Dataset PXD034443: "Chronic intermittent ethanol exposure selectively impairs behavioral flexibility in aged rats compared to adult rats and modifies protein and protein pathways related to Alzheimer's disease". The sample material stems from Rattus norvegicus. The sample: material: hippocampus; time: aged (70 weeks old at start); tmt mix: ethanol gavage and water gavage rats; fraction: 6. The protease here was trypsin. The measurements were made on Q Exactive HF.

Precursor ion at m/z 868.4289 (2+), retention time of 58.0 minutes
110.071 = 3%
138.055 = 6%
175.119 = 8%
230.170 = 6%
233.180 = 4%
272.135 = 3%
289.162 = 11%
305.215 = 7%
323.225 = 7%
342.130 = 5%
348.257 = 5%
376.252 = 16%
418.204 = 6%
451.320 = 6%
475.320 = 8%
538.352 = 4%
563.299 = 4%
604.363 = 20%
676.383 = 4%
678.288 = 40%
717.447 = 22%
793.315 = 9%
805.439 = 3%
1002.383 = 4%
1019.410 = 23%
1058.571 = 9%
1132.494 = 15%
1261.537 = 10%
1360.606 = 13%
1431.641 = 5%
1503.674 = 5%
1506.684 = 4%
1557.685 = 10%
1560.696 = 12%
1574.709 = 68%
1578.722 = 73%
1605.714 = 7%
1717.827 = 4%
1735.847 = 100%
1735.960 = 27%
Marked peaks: 175.119: y1, 272.135: y2-NH3, 289.162: y2, 305.215: cleaved tag, 342.130: int PED, 348.257: a1, 376.252: b1, 418.204: y3, 475.320: b2, 604.363: b3, 678.288: y5, 717.447: b4, 793.315: y6, 1002.383: y8-NH3, 1019.410: y8, 1058.571: b7, 1132.494: y9, 1261.537: y10, 1360.606: y11, 1735.847: precursor
Peptide call: [TMTpro]-AVELPEDMEENR
Confidence: near certain, 99%
Mods: a TMTpro tag on the N-terminus; Calculated monoisotopic mass: 1734.8419 Da; Backbone bonds with an ion: 9 of 11; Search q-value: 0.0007; Source protein: Tudor and KH domain-containing protein (Tdrkh, A6K2Q7); Species: Rattus norvegicus; Order taken from the database: P5-E6, M8-E9